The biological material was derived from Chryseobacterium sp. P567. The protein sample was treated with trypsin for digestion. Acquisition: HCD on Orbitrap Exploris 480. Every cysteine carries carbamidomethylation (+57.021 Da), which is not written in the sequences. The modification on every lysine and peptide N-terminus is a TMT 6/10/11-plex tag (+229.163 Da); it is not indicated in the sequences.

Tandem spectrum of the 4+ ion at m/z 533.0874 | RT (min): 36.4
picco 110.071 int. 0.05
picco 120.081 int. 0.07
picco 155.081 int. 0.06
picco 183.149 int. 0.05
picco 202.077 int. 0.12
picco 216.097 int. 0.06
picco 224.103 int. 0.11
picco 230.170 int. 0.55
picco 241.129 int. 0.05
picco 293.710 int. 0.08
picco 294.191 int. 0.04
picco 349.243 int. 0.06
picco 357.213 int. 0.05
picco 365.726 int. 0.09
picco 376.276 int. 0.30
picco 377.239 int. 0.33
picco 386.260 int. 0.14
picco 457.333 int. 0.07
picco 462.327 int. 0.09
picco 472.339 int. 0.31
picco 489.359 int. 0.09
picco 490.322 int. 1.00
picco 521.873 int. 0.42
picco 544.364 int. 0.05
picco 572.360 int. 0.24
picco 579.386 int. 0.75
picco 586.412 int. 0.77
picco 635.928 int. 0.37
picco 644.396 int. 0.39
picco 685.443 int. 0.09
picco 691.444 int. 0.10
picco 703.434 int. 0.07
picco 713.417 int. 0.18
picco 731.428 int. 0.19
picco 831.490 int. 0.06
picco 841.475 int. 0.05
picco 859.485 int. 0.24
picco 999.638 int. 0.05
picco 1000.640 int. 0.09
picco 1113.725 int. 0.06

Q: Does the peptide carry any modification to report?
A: No, nothing to report.

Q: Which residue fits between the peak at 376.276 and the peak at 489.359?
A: The distance between the peaks is 113.083, which fits the residue mass of leucine or isoleucine (L/I), 113.084.

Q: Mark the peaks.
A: 120.08 is imm. F; 155.08 is internal-PG; 216.10 is internal-SQ; 230.17 is whole tag; 293.71 is y3^2; 349.24 is a1; 376.28 is y1; 377.24 is b1; 457.33 is internal-VK; 462.33 is a2; 472.34 is y4^2; 489.36 is y2; 490.32 is b2; 521.87 is y5^2; 572.36 is internal-DVK; 579.39 is y6^2; 586.41 is y3; 635.93 is y7^2; 644.40 is b4; 685.44 is internal-IDVK; 691.44 is y8-17^2; 703.43 is a5; 713.42 is b5-18; 731.43 is b5; 831.49 is a6; 841.48 is b6-18; 859.49 is b6

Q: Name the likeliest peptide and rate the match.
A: FLPGSQIDVKPIK - very high

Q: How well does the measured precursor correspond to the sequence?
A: theoretical_mz=533.0880; error=-1.1 ppm.

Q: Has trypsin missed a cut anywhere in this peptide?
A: Missed sites: 0.

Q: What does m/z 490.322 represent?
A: m/z 490.322 corresponds to b2, i.e. the first 2 residues (FL), charge 1+.

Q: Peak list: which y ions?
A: y1, y2, y3, y4, y5, y6 and y7.